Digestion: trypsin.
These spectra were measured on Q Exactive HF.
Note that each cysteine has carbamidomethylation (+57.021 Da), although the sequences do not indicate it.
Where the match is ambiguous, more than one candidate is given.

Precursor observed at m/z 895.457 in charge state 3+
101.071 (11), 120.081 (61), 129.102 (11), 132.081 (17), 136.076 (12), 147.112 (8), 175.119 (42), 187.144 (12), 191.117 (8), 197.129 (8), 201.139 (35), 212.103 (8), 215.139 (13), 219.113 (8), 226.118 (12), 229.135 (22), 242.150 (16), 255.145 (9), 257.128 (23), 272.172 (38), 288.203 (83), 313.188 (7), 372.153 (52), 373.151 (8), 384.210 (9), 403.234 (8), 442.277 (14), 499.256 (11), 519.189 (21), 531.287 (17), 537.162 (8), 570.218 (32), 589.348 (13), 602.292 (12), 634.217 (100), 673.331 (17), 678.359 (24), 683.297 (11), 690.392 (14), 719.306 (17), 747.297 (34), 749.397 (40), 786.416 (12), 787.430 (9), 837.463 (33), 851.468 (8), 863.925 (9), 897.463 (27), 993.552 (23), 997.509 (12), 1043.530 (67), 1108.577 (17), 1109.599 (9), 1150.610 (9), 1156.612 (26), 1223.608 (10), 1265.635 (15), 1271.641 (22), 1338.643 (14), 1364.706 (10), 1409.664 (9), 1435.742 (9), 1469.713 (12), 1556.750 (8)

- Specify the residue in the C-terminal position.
  Arginine, i.e. R.

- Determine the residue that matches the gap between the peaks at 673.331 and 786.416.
  gap=113.085; residue=leucine or isoleucine (L/I); residue mass=113.084

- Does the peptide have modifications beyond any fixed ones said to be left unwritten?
  Yes. To be listed: deamidation on N16.

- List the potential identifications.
  APQSAFALQTIFADDN[Deamidated]GVFTFGIPR
Reliability: 0.99

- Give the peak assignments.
  immonium F (120.081); y1 (175.119); y2 (272.172); y7 (837.463); y9 (993.552); b7 (673.331); y10 (1108.577); y4 (442.277); y12 (1338.643); y6 (690.392); y5 (589.348); b8 (786.416); b10-H2O (997.509); b6 (602.292); immonium Q (101.071); y11 (1223.608); y2-NH3 (255.145); y13 (1409.664); int AFAL (403.234); y14 (1556.750); int ALQ (313.188)